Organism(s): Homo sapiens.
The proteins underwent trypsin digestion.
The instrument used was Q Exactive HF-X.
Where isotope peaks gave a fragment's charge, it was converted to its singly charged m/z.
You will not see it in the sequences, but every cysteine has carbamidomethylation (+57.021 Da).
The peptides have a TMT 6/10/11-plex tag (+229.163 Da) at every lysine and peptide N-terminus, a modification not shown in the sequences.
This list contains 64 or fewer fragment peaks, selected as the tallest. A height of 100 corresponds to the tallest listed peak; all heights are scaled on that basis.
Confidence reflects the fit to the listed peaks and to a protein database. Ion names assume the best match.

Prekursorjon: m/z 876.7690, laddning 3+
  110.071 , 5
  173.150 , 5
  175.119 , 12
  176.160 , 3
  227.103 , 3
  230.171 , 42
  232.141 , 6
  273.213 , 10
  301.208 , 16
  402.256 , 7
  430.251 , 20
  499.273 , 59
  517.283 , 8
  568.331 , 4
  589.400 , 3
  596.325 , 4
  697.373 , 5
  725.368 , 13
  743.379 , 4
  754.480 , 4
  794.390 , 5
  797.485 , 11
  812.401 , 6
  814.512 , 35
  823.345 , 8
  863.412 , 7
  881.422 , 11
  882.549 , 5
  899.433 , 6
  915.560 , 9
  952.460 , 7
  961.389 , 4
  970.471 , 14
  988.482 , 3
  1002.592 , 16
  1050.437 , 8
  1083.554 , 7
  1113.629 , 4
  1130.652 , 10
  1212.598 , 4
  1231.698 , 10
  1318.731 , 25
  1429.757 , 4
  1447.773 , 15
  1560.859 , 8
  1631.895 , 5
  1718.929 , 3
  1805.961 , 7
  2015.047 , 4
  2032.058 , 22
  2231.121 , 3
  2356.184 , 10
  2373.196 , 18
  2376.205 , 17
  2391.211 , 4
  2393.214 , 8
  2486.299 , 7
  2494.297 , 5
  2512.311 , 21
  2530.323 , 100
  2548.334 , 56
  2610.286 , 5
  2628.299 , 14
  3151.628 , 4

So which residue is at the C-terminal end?
Residue: arginine (R).

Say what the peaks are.
175.119 [y1+]; 232.141 [y2+]; 589.400 [y3+]; 814.512 [y5+]; 915.560 [y6+]; 1002.592 [y7+]; 1130.652 [y8+]; 1231.698 [y9+]; 1318.731 [y10+]; 1447.773 [y11+]; 1560.859 [y12+]; 1631.895 [y13+]; 1718.929 [y14+]; 1805.961 [y15+]; 2032.058 [y17+]; 301.208 [b1+]; 430.251 [b2+]; 823.345 [b5+]; 797.485 [y5-NH3+]; 1113.629 [y8-NH3+]; 1429.757 [y11-H2O+]; 2015.047 [y17-NH3+]; 499.273 [b3-H3PO4+]; 596.325 [b4-H3PO4+]; 725.368 [b5-H3PO4+]; 812.401 [b6-H3PO4+]; 899.433 [b7-H3PO4+]; 970.471 [b8-H3PO4+]; 1050.437 [b8-H2O+]; 1083.554 [b9-H3PO4+]; 1212.598 [b10-H3PO4+]; 273.213 [a1+]; 402.256 [a2+]; 2628.299 [p+]; 227.103 [int PE]; 230.171 [tag ion]

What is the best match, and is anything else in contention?
AES(+79.97)PESSAIESTQSTPQKGR (prob. 98%)

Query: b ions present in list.
b1, b2 and b5.